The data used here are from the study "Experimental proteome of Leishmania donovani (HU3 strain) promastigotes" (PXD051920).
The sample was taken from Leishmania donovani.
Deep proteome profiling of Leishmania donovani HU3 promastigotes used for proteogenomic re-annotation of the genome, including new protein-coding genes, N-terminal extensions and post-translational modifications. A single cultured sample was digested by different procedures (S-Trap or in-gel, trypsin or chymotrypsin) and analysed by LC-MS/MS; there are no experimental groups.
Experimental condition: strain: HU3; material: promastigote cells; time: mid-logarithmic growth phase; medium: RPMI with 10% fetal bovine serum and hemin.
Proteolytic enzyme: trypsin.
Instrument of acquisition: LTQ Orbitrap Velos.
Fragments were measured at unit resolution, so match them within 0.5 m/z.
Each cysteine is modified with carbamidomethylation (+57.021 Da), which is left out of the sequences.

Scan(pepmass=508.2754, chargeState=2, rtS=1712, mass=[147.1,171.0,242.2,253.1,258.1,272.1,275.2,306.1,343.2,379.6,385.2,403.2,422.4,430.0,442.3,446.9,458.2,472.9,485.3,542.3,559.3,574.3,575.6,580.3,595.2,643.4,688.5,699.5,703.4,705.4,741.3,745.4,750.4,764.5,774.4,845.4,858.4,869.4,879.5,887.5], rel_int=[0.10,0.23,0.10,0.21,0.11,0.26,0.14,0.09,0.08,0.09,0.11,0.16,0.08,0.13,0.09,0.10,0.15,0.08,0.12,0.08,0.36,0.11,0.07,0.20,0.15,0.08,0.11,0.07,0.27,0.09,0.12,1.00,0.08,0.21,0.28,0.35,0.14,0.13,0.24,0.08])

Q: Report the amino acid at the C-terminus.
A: Lysine (K).

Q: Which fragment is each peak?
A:
y1	147.1
y2	275.2
y5	574.3
y6	703.4
y7	774.4
y8	845.4
b2	171.0
b3	242.2
b5	442.3
b8	741.3
b9	869.4
y2-NH3	258.1
y4-H2O or a6	485.3

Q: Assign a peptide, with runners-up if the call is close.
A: VAAAEAEVQK
Confidence: very strong

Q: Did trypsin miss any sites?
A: There are none.

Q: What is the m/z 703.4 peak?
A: The peak at m/z 703.4 is assigned to y6, which represents the last 6 residues (EAEVQK), charge 1+.